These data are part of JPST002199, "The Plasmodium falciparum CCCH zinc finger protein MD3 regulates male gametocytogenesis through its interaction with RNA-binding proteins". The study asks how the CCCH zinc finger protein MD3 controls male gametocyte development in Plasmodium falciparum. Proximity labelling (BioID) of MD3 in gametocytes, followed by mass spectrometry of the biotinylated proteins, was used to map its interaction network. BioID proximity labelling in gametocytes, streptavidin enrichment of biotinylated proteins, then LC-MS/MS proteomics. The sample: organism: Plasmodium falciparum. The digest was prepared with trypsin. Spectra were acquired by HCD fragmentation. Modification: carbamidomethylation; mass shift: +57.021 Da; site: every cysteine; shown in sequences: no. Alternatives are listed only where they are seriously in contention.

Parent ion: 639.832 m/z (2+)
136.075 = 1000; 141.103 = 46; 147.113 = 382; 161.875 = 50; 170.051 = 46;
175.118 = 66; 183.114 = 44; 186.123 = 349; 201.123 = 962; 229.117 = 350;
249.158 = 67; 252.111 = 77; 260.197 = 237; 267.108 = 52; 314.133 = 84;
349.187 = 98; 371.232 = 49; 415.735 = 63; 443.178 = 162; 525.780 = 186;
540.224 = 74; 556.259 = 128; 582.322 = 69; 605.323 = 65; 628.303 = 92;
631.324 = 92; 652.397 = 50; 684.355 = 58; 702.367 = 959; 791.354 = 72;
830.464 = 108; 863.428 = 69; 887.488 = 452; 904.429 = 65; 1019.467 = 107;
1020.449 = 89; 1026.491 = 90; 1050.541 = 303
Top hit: DLYGKPSEELK
Estimated confidence: firm, 99%
Monoisotopic mass: 1277.6503 Da
What each peak is:
136.075 = 1000 [imm. Y]; 141.103 = 46 [?]; 147.113 = 382 [y(1)]; 161.875 = 50 [?]; 170.051 = 46 [?];
175.118 = 66 [?]; 183.114 = 44 [?]; 186.123 = 349 [internal-GK]; 201.123 = 962 [a(2)]; 229.117 = 350 [b(2)];
249.158 = 67 [?]; 252.111 = 77 [?]; 260.197 = 237 [y(2)]; 267.108 = 52 [?]; 314.133 = 84 [internal-PSE];
349.187 = 98 [internal-YGK]; 371.232 = 49 [y(3)-H2O]; 415.735 = 63 [y(7)++]; 443.178 = 162 [internal-PSEE]; 525.780 = 186 [y(9)++];
540.224 = 74 [?]; 556.259 = 128 [internal-PSEEL]; 582.322 = 69 [y(10)++]; 605.323 = 65 [y(5)]; 628.303 = 92 [?];
631.324 = 92 [p-NH3++]; 652.397 = 50 [?]; 684.355 = 58 [y(6)-H2O]; 702.367 = 959 [y(6)]; 791.354 = 72 [?];
830.464 = 108 [y(7)]; 863.428 = 69 [?]; 887.488 = 452 [y(8)]; 904.429 = 65 [?]; 1019.467 = 107 [b(9)];
1020.449 = 89 [?]; 1026.491 = 90 [?]; 1050.541 = 303 [y(9)]